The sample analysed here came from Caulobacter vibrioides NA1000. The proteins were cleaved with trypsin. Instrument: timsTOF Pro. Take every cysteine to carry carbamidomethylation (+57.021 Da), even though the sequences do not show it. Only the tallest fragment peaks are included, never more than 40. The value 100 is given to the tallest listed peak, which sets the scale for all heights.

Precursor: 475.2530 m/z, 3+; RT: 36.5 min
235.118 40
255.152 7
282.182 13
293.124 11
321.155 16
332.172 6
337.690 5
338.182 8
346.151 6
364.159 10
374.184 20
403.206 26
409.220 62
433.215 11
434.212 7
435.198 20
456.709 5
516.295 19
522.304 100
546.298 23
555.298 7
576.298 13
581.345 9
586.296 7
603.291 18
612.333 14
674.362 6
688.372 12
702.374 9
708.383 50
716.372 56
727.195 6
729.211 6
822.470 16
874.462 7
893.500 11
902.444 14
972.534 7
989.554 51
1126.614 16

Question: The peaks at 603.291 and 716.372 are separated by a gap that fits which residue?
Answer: Spacing 113.081 -> leucine or isoleucine (L/I), residue mass 113.084.

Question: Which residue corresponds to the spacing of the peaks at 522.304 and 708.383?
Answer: The residue matching the gap of 186.079 is tryptophan (W), residue mass 186.079.

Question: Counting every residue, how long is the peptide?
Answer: 12 residues in total.

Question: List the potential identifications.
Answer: AEPHPALWLAYR, probability 99%

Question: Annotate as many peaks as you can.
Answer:
internal PH: 235.118
internal PAL: 282.182
y2-NH3: 321.155
internal PHP: 332.172
y2: 338.182
internal EPH-H2O: 346.151
internal EPH: 364.159
internal PHPA: 403.206
y3: 409.220
b4: 435.198
internal PHPAL: 516.295
y4: 522.304
y9-NH3++: 555.298
internal PALWL: 581.345
b6: 603.291
y10++: 612.333
internal PHPALW: 702.374
y5: 708.383
b7: 716.372
a8: 874.462
b8: 902.444
y8-NH3: 972.534
y8: 989.554
y9: 1126.614

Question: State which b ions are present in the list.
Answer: b4, b6, b7 and b8.

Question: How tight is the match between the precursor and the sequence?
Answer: Theoretical m/z 475.2542; mass error -2.6 ppm.

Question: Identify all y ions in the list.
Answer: y2, y3, y4, y5, y8, y9 and y10.

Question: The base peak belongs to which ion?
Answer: Ion y4 is the peak at m/z 522.304: the last 4 residues (LAYR), charge 1+.